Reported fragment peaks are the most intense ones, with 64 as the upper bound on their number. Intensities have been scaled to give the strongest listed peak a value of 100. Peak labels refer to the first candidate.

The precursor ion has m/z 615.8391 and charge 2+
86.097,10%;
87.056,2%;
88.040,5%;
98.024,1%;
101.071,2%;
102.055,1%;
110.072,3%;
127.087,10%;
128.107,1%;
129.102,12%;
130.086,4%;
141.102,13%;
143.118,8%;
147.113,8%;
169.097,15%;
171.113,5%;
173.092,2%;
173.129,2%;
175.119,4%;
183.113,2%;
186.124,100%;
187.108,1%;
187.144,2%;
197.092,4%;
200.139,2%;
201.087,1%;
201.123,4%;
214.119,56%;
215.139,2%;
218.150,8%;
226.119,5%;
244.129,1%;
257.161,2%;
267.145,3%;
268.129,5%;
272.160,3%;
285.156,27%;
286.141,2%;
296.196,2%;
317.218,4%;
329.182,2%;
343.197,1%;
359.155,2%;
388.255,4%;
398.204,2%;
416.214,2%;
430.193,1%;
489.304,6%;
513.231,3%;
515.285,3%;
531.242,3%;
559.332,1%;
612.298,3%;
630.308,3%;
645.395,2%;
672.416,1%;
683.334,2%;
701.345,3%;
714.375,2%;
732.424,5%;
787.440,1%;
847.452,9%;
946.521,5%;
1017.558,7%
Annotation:
147.113 → y(1)
218.150 → y(2)
317.218 → y(3)
388.255 → y(4)
489.304 → y(5)
645.395 → y(7)
732.424 → y(8)
847.452 → y(9)
946.521 → y(10)
1017.558 → y(11)
214.119 → b(2)
285.156 → b(3)
129.102 → y(1)-H2O
130.086 → y(1)-NH3
200.139 → y(2)-H2O
201.123 → y(2)-NH3
197.092 → b(2)-NH3
267.145 → b(3)-H2O
268.129 → b(3)-NH3
87.056 → a(1)
186.124 → a(2)
257.161 → a(3)
143.118 → internal-VA-CO
171.113 → internal-VA
173.092 → internal-TA
226.119 → internal-SGV-H2O
244.129 → internal-SGV
272.160 → internal-VTA
286.141 → internal-AVD
329.182 → internal-GVTA
343.197 → internal-TAVA
359.155 → internal-VDSG
88.040 → imm D
Peptide: NVAVDSGVTAVAK
How sure: 99%
Monoisotopic mass: 1229.6616 Da
Intensity explained: 75%
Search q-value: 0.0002
Protein: DNA-directed RNA polymerase subunit beta (rpoB, A0A1Q1L9C9)
Taxon: Vibrio anguillarum
Order not fixed by the main ion series: N1-V2, G7-V8

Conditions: Sample origin: Vibrio anguillarum. Cultures in LB with 2% salt (LBs20) at 25°C harvested at several OD600 values or grown in M9va with salmon serum; pellet and secretome separated, bead homogenization, TCA precipitation, trypsin digestion, nanoLC-MS/MS on Ultimate 3000 with Q Exactive. Protein cleavage by trypsin. How were the spectra acquired? On Q Exactive, using HCD.